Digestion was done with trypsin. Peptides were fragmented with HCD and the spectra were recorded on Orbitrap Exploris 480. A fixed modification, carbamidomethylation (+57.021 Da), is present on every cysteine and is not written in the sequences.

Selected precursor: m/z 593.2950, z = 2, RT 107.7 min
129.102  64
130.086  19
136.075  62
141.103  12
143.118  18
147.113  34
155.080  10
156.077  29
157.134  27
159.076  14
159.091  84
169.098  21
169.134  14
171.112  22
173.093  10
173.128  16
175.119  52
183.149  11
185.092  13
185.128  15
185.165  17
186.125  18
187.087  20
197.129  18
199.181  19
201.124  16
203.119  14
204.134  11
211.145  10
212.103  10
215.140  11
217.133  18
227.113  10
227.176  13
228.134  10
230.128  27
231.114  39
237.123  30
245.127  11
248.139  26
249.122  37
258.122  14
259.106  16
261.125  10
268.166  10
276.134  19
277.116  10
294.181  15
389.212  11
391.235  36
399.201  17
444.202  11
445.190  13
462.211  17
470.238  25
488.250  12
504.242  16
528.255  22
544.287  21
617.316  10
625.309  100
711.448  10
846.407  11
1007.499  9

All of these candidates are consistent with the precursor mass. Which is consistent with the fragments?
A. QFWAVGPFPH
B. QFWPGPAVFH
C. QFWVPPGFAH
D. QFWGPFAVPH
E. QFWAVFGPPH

C
Counting the matched b and y ions gives 3 for A, 3 for B, 6 for C, 3 for D and 3 for E.

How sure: 99%
Interpreted peaks:
y(6)	625.309
imm(W)	159.091
y(1)	156.077
a(2)	248.139
internal-PPGFA	470.238
y(5)	528.255
b(2)	276.134
internal-PPGF	399.201
b(3)	462.211
b(2)-NH3	259.106
internal-VPP	294.181
b(2)-H2O	258.122
b(3)-NH3	445.190
b(3)-H2O	444.202
y(2)	227.113